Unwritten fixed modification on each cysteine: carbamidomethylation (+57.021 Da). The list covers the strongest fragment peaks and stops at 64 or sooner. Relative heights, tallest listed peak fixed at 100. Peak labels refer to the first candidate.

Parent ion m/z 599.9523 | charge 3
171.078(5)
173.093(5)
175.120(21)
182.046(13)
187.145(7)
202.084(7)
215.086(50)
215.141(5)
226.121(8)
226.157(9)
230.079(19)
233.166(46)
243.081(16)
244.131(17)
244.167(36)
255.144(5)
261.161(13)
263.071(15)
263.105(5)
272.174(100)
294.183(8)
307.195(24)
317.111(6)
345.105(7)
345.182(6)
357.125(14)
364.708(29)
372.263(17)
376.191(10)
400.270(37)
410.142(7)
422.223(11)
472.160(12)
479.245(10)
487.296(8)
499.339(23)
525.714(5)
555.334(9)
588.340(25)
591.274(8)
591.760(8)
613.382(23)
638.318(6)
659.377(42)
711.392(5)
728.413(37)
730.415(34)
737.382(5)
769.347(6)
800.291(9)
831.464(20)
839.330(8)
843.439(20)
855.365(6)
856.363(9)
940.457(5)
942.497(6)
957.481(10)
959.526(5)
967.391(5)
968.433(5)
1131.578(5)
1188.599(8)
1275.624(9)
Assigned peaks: internal SGG (202.08), internal TAA-H2O (226.12), y2-H2O (226.16), internal GGD (230.08), a2 (233.17), internal TAA (244.13), y2 (244.17), b2 (261.16), internal SGGD (317.11), internal TDK (345.18), y3 (372.26), b3 (376.19), internal FDM[Oxidation] (410.14), y4 (487.30), y5 (588.34), y13²⁺ (638.32), y6 (659.38), y7 (730.42), y15²⁺ (769.35), y8 (831.46), b8 (839.33), y9-NH3 (942.50), y9 (959.53), b9 (967.39), y11 (1131.58), y12 (1188.60), y13 (1275.62)
Shortlist:
1) IFDM[Oxidation]SGGDQTAATDKPK 99%
Modified residues: oxidation on M4
Elemental formula: C75H120N20O29S
Intensity explained: 40%
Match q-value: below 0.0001
Precursor neutral mass: 1796.835 Da
Stretches of unproven order: I1-F2, G7-D8, P16-K17

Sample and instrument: The sample under study is from Bombyx mori. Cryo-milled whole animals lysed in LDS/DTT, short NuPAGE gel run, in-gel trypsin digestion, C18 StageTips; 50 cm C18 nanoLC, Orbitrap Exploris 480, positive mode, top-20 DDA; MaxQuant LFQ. Sample details: material: whole animal; time: egg, freshly laid (white); stage: egg. For digestion, trypsin was used. Spectra were acquired by HCD fragmentation; the instrument was Orbitrap Exploris 480.